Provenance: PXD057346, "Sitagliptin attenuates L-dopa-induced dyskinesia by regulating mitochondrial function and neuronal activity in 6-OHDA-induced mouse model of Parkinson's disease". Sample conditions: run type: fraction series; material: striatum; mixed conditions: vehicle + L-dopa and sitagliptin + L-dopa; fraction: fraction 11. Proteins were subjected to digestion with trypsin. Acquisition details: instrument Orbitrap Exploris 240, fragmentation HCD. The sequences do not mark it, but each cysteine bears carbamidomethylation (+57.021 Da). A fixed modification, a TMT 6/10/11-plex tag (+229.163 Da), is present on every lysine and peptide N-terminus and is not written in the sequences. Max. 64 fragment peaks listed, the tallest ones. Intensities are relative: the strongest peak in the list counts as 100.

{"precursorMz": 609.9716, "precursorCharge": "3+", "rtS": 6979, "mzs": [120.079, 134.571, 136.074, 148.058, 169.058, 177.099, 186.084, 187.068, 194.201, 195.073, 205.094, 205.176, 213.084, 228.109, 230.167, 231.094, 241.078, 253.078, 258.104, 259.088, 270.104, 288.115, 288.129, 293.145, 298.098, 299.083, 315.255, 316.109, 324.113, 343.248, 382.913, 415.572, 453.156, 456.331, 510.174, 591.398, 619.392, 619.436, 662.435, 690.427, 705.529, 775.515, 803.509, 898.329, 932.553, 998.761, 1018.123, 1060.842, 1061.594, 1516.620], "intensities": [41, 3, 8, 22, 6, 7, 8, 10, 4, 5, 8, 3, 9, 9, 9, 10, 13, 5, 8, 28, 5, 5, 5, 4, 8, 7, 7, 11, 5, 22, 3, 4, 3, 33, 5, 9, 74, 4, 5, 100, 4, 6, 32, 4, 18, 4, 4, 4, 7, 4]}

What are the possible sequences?
LLYAIEETEGFGQE
Estimated probability: 99%

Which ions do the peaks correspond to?
148.058 y_1 +E, 343.248 b_1 +L, 456.331 b_2 +L, 619.392 b_3 +Y, 690.427 b_4 +A, 803.509 b_5 +I, 932.553 b_6 +E, 1061.594 b_7 +E, 258.104 y_2-H2O, 259.088 y_2-NH3, 316.109 y_3-NH3, 315.255 a_1, 591.398 a_3, 662.435 a_4, 775.515 a_5, 169.058 internal EG-H2O, 177.099 internal GF-CO, 186.084 internal GQ, 187.068 internal EG, 205.094 internal GF, 213.084 internal ET-H2O, 231.094 internal ET, 270.104 internal TEG-H2O, 288.115 internal TEG, 120.079 imm(F), 136.074 imm(Y), 230.167 whole tag

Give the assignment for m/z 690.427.
That's b_4 at m/z 690.427, in other words the first 4 residues (LLYA), charge 1+.